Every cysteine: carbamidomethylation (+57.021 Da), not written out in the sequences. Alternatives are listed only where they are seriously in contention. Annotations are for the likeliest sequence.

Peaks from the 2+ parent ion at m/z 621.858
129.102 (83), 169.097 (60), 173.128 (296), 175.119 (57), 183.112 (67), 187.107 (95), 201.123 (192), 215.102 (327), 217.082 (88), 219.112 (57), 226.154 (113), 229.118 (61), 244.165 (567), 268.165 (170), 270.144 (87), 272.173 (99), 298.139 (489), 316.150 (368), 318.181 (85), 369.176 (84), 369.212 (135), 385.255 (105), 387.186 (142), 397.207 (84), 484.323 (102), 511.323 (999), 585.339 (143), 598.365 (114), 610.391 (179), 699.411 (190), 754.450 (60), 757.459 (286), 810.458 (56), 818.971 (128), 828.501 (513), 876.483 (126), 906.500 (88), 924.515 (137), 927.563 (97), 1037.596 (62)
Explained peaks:
129.102 y1-18
173.128 internal TV-28
183.112 internal TV-18
187.107 a2
201.123 internal TV
215.102 b2
217.082 internal DT
219.112 internal AF
226.154 y2-18
244.165 y2
268.165 internal PGL
298.139 b3-18
316.150 b3
318.181 internal VAF
387.186 internal DTVA
397.207 b4-18
511.323 y5
610.391 y6
757.459 y7
828.501 y8
927.563 y9
Rank 1: VDTVAFVPGLPK (99%)
PTMs: none | Calculated monoisotopic mass: 1241.7020 Da | Explained intensity: 74% | Cleavages seen: 7 of 11 | From protein: Acetyl-coenzyme A synthetase (acsA, B9L9V3) | Location: 594-605

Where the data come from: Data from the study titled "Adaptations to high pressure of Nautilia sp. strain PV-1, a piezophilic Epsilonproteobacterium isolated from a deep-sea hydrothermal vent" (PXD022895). Species of origin: Nautilia sp. PV-1. Cells lysed in Laemmli buffer with sonication and urea, SDS-PAGE gel bands trypsin-digested, peptides desalted on a precolumn and separated on a 75 µm nano column; label-free spectral counting on Q Exactive HF with nanoelectrospray. Recorded for this sample: strain: PV-1; material: cells; genome: NZ_CP026530. Proteins were digested with trypsin. The mass spectrometer was Q Exactive HF.